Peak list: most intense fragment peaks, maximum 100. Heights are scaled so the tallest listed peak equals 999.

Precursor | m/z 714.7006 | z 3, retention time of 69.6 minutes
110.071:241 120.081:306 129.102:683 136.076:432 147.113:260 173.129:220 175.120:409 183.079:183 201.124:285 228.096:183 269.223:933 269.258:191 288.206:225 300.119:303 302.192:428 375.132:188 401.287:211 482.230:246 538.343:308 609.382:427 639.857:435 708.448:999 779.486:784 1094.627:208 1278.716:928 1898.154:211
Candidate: ASSM(+15.99)SIEAAPSDSLAVAHLIR (90%)
Modified residues: oxidation on M4 | Elemental formula: C90H152N26O32S | Matched intensity: 62% | Backbone bonds with an ion: 9 of 20 | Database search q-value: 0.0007 | Protein's organism: Phaeodactylum tricornutum
Peak annotations: y6 = 708.45, y12 = 1278.72, y7 = 779.49, y12++ = 639.86, y5 = 609.38, y1 = 175.12, y4 = 538.34, internal PSD = 300.12, internal SI = 201.12, immonium H = 110.07, y2 = 288.21, internal SI-CO = 173.13, y3 = 401.29, y10 = 1094.63, b4-H2O = 375.13, b3-H2O = 228.10

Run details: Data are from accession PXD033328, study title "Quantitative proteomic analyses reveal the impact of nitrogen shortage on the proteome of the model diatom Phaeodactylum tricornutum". The biological source of the sample is Phaeodactylum tricornutum. Sample conditions: strain: Pt1 CCMP2561; material: cells; time: 7 days. The protein sample was treated with trypsin for digestion. Acquisition details: instrument Q Exactive HF, fragmentation HCD.